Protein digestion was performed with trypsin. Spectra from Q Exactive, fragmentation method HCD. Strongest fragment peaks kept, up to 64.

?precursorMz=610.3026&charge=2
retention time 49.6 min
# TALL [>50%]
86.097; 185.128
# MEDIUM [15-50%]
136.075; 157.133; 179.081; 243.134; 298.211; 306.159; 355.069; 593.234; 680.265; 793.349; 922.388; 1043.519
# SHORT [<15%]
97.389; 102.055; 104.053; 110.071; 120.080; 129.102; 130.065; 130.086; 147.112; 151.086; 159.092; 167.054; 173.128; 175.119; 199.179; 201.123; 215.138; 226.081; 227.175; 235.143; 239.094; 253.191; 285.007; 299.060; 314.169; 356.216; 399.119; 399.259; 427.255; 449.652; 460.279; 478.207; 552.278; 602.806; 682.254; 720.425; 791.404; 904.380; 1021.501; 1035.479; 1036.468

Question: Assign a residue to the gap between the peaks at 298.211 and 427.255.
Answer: A gap of 129.044 fits glutamate (E), residue mass 129.043.

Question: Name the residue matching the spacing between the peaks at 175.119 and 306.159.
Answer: The step is 131.040; methionine (M) has residue mass 131.040 and matches it.

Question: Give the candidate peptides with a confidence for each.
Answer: ALIELSN[Deamidated]GDMR (99%)

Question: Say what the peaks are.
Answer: 86.10 imm(L/I), 185.13 b2+, 680.27 y6+, 793.35 y7+, 157.13 a2+, 306.16 y2+, 922.39 y8+, 243.13 internal IE, 298.21 b3+, 593.23 y5+, 478.21 y4+, 427.26 b4+, 201.12 internal LS, 1035.48 y9+, 175.12 y1+, 215.14 internal IE-CO, 173.13 internal LS-CO, 904.38 y8-H2O+, 356.22 internal LIE, 199.18 internal LI-CO, 227.18 internal LI, 399.26 a4+, 102.06 imm(E), 104.05 imm(M)